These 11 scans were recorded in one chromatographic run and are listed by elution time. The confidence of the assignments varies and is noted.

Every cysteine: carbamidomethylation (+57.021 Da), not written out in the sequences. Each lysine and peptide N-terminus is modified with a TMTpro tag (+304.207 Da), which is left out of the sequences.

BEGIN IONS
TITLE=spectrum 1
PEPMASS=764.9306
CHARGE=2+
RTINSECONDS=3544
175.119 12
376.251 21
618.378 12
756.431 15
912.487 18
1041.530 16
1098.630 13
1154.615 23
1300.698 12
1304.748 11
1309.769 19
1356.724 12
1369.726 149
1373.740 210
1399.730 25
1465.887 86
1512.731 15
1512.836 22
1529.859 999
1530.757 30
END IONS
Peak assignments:
175.119  y1
376.251  b1
618.378  b3
756.431  precursor-NH3++
Rank 1: AIEHTLQWAR, leaning

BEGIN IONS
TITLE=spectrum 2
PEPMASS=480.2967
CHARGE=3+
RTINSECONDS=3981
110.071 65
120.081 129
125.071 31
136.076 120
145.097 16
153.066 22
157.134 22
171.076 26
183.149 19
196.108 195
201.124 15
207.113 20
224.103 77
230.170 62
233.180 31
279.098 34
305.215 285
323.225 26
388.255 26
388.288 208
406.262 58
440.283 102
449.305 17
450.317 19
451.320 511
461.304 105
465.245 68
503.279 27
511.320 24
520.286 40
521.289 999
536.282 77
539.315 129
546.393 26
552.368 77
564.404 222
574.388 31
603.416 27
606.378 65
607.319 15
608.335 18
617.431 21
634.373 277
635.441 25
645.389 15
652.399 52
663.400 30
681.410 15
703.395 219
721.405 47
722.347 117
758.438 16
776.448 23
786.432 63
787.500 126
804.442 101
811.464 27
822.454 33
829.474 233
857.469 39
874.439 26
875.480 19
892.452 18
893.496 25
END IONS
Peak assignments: no ion series assigned
Rank 1: no peptide assigned

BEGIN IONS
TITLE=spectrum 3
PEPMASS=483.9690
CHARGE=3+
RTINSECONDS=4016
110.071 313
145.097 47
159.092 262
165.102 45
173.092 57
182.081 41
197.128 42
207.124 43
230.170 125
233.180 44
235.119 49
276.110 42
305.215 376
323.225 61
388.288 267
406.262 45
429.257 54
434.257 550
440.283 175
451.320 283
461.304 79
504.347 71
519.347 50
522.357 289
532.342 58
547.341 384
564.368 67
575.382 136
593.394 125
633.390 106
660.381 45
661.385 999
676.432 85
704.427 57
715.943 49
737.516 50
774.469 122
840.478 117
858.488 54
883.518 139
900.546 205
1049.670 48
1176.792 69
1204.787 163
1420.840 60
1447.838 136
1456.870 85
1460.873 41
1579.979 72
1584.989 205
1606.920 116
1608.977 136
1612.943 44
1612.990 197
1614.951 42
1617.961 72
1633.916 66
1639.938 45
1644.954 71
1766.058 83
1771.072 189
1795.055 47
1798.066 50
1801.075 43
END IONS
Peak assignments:
305.215  cleaved tag
406.262  a1
434.257  b1
451.320  y1
504.347  y2-H2O
519.347  a2
522.357  y2
547.341  b2
575.382  y3-H2O
593.394  y3
633.390  a3
661.385  b3
676.432  y4
774.469  b4
840.478  b5-NH3
Rank 1: ELNIT[Dehydrated]AAK, fairly confident
PTMs: dehydration on T5

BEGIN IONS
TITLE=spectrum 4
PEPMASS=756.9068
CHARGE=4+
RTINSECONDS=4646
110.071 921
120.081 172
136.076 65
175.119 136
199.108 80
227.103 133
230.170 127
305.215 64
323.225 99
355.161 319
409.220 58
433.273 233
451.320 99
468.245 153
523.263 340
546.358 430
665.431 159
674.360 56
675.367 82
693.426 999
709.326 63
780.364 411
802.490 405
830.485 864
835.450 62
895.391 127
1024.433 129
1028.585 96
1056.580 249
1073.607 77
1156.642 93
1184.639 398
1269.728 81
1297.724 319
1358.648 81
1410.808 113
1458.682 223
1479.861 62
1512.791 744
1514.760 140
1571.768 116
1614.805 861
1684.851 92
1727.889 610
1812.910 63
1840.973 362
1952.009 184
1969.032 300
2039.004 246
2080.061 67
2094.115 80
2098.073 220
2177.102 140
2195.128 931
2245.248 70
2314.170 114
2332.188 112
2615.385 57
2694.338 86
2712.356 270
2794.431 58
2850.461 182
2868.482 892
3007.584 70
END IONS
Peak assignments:
110.071  Imm-H
120.081  Imm-F
136.076  Imm-Y
175.119  y1
199.108  int. PE-CO
227.103  int. PE
305.215  cleaved tag
355.161  int. PEQ
409.220  y3
433.273  b1
468.245  int. PEQL
523.263  y4
546.358  b2
665.431  a3
693.426  b3
709.326  y6
780.364  y7
802.490  a4
830.485  b4
895.391  y8
1024.433  y9
1028.585  a6
1056.580  b6
1156.642  a7
1184.639  b7
1269.728  a8
1297.724  b8
1410.808  b9
1614.805  y12
1727.889  y13
1840.973  y14
1952.009  y15-NH3
1969.032  y15
2080.061  y16-H2O
2098.073  y16
2177.102  y17-H2O
2195.128  y17
2245.248  b14
2314.170  y18-H2O
2332.188  y18
Rank 1: QLFHPEQLITGKEDAAN[Deamidated]NYAR, fairly confident
PTMs: deamidation on N17

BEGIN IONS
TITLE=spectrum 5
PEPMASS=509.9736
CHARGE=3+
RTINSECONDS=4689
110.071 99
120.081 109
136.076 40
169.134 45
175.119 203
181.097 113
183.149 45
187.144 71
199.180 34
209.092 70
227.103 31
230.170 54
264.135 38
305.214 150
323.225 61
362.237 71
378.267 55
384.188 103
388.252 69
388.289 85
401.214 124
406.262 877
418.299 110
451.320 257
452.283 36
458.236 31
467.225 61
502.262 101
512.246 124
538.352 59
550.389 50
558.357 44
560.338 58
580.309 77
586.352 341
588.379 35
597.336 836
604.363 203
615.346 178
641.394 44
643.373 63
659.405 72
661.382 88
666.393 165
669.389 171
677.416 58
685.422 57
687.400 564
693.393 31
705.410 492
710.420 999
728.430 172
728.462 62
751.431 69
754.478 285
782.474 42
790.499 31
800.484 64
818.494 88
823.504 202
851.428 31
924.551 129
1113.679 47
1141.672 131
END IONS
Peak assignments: no ion series assigned
Rank 1: no reliable match

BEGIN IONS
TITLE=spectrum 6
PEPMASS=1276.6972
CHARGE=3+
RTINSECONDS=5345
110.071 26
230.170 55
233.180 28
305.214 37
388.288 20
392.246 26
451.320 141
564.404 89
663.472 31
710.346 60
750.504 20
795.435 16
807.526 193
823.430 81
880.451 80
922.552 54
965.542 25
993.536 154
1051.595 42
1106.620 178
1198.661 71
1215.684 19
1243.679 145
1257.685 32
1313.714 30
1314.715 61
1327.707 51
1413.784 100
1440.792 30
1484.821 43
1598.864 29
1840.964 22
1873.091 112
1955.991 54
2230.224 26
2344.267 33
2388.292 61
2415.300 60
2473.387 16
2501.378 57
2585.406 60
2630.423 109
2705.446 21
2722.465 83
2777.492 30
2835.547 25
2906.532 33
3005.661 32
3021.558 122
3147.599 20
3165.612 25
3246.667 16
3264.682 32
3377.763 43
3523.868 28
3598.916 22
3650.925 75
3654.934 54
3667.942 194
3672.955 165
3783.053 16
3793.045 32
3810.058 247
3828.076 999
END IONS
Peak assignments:
110.071  Imm-H
305.214  cleaved tag
392.246  b1
451.320  y1
564.404  y2
663.472  y3
710.346  b4
750.504  y4
795.435  a5
807.526  y5
823.430  b5
880.451  b6
922.552  y6
965.542  a7
993.536  b7
1051.595  y7
1106.620  b8
1198.661  y8
1215.684  a9
1243.679  b9
1257.685  y17++
1314.715  b10
1327.707  y9
1413.784  b11
1440.792  y10
1484.821  b12
1598.864  b13
1840.964  b15
1873.091  y11
1955.991  b16
2230.224  y14
2344.267  y15
2388.292  b17
2415.300  y16
2473.387  a18
2501.378  b18
2585.406  y18
2630.423  b19
2705.446  y19-NH3
2722.465  y19
2777.492  b20
2835.547  y20
2906.532  b21
3005.661  y22
3021.558  b22
3147.599  b24-H2O
3165.612  b24
3246.667  b25-H2O
3264.682  b25
3377.763  b26
3828.076  precursor
Rank 1: SCGTIGLIHAVANNQDKLEFEDGSVLK, confident
PTMs: only the fixed ones

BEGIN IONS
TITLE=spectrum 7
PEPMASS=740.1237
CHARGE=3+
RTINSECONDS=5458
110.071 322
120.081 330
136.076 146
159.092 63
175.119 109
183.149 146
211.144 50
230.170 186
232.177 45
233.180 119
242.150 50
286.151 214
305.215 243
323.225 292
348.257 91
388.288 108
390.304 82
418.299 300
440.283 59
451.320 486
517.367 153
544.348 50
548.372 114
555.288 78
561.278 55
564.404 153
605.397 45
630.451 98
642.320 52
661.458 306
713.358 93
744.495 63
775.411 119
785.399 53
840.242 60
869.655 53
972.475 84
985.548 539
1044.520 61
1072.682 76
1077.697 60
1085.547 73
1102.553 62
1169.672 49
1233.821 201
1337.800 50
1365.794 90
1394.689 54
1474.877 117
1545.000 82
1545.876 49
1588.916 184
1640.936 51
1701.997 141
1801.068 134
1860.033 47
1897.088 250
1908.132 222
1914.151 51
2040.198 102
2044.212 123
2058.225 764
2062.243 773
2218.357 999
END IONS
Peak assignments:
120.081  Imm-F
175.119  y1
286.151  y2
305.215  cleaved tag
390.304  a1
418.299  b1
517.367  b2
561.278  y4
630.451  b3
744.495  b4
775.411  y6
985.548  y8
1233.821  b6
1474.877  y10
1545.000  b9
1588.916  y11
1701.997  y12
1801.068  y13
2218.357  precursor
Rank 1: LVINGKPITIFQE[Dehydrated]R, fairly confident
PTMs: dehydration on E13

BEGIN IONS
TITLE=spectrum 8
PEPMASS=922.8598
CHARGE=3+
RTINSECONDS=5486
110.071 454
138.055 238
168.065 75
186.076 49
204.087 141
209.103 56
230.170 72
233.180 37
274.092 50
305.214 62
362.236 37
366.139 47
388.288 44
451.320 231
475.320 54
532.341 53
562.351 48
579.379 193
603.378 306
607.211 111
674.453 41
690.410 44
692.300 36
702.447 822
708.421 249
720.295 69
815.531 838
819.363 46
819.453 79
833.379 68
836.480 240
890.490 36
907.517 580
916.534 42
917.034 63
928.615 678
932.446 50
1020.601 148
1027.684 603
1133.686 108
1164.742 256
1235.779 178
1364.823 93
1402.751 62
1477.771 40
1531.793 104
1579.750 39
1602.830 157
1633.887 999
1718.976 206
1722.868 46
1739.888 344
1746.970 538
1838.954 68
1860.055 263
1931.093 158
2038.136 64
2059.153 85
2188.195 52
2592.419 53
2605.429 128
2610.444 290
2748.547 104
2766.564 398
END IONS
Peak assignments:
110.071  Imm-H
209.103  int. HA
305.214  cleaved tag
362.236  b1
451.320  y1
475.320  b2
532.341  b3
562.351  y2-NH3
579.379  y2
603.378  b4
674.453  a5
690.410  y3-H2O
702.447  b5
708.421  y3
815.531  b6
819.453  y4-NH3
836.480  y4
890.490  y5-NH3
907.517  y5
928.615  b7
1020.601  y6
1027.684  b8
1133.686  y7
1164.742  b9
1235.779  b10
1364.823  b11
1402.751  y10
1531.793  y11
1602.830  y12
1633.887  b14
1718.976  a15
1722.868  y13-NH3
1739.888  y13
1746.970  b15
1838.954  y14
1860.055  b16
1931.093  b17
2059.153  b18
2188.195  b19
2766.564  precursor
Rank 1: GLGAVILVHAEN[Ammonia-loss]GDLIAQEQK, leaning

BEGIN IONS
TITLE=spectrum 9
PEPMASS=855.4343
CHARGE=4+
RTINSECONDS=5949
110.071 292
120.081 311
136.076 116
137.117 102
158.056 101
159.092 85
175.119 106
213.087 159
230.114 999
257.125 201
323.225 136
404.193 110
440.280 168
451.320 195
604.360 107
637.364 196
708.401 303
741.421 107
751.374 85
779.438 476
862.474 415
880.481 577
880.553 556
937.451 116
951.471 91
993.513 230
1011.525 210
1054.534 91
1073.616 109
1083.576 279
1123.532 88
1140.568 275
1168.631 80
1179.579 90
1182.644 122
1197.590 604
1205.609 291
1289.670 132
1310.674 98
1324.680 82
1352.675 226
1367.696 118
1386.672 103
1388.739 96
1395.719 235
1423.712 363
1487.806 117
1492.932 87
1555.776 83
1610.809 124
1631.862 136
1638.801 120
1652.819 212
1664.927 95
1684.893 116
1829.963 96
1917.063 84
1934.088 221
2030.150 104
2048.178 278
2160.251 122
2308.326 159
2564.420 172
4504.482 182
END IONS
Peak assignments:
120.081  Imm-F
213.087  y2-NH3
230.114  y2
257.125  int. GQA
637.364  b3
708.401  b4
779.438  b5
862.474  b6-H2O
880.481  b6
993.513  b7-H2O
1011.525  b7
1123.532  b8-NH3
1140.568  b8
1179.579  b9-H2O
1197.590  b9
1310.674  b10
1367.696  b11
1555.776  y15
1652.819  y16
Rank 1: FGQAATMEGIGAIGGTPPAFNRPAPGAEFAPN, fairly confident
PTMs: only the fixed ones

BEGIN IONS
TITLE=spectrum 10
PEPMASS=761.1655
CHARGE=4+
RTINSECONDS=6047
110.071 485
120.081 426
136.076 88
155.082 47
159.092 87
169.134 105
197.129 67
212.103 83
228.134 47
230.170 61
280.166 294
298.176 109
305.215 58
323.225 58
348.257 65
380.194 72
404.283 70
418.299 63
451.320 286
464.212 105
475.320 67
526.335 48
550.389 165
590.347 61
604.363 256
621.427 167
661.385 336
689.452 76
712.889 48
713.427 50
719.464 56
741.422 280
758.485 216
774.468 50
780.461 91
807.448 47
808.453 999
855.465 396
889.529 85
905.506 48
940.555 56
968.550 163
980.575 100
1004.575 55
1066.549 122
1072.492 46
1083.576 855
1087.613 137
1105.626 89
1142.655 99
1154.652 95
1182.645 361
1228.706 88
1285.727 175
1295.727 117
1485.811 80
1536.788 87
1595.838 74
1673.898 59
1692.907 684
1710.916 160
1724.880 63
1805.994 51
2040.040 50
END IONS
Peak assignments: no ion series assigned
Rank 1: not identified

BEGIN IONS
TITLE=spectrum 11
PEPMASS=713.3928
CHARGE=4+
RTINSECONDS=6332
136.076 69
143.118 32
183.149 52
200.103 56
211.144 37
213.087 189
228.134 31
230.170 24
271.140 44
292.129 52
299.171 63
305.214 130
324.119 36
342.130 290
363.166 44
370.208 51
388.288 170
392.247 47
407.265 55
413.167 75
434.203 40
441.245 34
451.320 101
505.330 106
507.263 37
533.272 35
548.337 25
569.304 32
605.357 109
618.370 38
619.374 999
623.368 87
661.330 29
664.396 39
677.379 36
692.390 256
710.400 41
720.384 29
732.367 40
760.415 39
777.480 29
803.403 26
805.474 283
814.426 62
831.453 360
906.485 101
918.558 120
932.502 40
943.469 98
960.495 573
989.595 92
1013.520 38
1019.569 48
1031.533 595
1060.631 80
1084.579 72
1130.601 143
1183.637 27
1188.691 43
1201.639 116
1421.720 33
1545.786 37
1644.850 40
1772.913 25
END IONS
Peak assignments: no ion series assigned
Rank 1: no peptide assigned

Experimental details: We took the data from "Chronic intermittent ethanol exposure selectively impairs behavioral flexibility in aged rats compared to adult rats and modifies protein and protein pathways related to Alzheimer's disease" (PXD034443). The sample was taken from Rattus norvegicus. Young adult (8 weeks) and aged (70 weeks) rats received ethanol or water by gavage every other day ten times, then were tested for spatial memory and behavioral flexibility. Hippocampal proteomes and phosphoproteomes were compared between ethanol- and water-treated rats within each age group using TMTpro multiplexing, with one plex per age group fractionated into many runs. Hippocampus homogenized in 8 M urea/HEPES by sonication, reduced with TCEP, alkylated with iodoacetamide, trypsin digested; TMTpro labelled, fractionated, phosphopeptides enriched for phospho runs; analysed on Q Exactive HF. Sample details: material: hippocampus; time: young adult (8 weeks old at start); tmt mix: ethanol gavage and water gavage rats; fraction: 6. Protease used: trypsin. The instrument used was Q Exactive HF.